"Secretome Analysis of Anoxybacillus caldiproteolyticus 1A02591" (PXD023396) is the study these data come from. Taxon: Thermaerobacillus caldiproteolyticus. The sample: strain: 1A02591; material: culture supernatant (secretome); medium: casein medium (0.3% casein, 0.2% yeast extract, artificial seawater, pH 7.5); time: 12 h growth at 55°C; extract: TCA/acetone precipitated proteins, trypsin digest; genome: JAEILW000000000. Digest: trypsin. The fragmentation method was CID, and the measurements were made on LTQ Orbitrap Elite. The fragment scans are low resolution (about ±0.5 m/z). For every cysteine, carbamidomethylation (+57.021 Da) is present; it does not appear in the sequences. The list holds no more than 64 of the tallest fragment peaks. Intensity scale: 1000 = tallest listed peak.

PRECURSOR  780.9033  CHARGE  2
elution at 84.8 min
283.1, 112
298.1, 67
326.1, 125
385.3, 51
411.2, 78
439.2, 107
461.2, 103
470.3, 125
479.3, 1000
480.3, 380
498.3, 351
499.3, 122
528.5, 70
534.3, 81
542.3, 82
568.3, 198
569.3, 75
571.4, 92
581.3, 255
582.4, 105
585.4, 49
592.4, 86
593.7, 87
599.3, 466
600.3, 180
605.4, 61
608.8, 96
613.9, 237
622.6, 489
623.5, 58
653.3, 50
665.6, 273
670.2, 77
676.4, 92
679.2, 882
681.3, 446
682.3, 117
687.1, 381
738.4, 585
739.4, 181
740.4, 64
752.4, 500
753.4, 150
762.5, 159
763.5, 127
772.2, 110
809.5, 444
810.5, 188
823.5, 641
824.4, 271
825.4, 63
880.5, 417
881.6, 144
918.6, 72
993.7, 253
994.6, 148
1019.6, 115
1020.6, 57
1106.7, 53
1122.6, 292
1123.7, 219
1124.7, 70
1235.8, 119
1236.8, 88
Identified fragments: 542.3 = y4; 738.4 = y6; 809.5 = y7; 880.5 = y8; 993.7 = y9; 1122.6 = y10; 1235.8 = y11; 687.1 = y12²⁺; 326.1 = b3; 439.2 = b4; 568.3 = b5; 681.3 = b6; 752.4 = b7; 823.5 = b8; 1019.6 = b10; 1106.7 = b11; 622.6 = b12²⁺; 298.1 = a3; 411.2 = a4; 653.3 = a6; 772.2 = p-H2O²⁺; 569.3 = b5 M+1; 682.3 = b6 M+1; 739.4 = y6 M+1; 753.4 = b7 M+1; 810.5 = y7 M+1; 824.4 = b8 M+1; 881.6 = y8 M+1; 994.6 = y9 M+1; 1020.6 = b10 M+1; 1123.7 = y10 M+1; 1236.8 = y11 M+1
Possible identities:
1) MGHIELAAPVSHIW: 99%
Modified residues: none
Chemical formula: C72H109N19O18S
Calculated monoisotopic mass: 1559.7919 Da
Bonds covered: 10 of 13
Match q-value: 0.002
Source protein: DNA-directed RNA polymerase subunit beta' (rpoC, A0A7V9Z9X7)
Position in protein: 92-105
Cleavage: one end was not made by the enzyme